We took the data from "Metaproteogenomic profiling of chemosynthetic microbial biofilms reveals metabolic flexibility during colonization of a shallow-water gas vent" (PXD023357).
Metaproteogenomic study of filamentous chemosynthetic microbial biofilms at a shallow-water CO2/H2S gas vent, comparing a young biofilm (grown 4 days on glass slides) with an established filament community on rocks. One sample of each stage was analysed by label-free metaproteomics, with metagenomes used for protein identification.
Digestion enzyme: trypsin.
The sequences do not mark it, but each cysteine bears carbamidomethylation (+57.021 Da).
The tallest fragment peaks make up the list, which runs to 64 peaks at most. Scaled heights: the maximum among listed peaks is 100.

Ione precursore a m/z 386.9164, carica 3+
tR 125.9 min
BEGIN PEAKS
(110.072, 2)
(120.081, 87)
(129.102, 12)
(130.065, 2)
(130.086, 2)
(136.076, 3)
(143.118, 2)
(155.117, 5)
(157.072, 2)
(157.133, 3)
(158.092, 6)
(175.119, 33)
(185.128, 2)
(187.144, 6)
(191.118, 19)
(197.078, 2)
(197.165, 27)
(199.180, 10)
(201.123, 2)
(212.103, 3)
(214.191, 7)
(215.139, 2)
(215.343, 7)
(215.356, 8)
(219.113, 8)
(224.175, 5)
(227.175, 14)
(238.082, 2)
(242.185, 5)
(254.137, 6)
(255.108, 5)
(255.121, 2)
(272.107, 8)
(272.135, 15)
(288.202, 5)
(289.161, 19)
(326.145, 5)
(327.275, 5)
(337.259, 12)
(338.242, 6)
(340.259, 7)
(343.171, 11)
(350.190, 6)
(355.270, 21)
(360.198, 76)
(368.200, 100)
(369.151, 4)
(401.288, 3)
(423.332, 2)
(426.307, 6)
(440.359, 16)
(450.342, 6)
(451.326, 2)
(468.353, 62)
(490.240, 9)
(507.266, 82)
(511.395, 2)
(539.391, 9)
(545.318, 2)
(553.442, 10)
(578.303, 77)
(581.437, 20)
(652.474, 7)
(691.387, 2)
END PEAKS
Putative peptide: KLLIIAFANR
Certainty: 99%
Monoisotopic mass: 1157.7285 Da | Mass error: -0.9 ppm | Matched intensity: 73% | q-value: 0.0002 | Residues whose order the peaks leave open: K1-L2
Assignments:
immonium F 120.081
internal-IA-28 157.133
y1-17 158.092
y1 175.119
internal-IA 185.128
internal-AF-28 191.118
internal-LL-28 199.180
a2 214.191
internal-AF 219.113
b2-18 224.175
internal-LL 227.175
b2 242.185
y4(2+) 254.137
y2-17 272.135
y2 289.161
a3 327.275
b3-18 337.259
b3-17 338.242
internal-LLI 340.259
y3-17 343.171
b3 355.270
y3 360.198
a4 440.359
b4-18 450.342
b4-17 451.326
b4 468.353
y4-17 490.240
y4 507.266
a5 553.442
y5 578.303
b5 581.437
b6 652.474
y6 691.387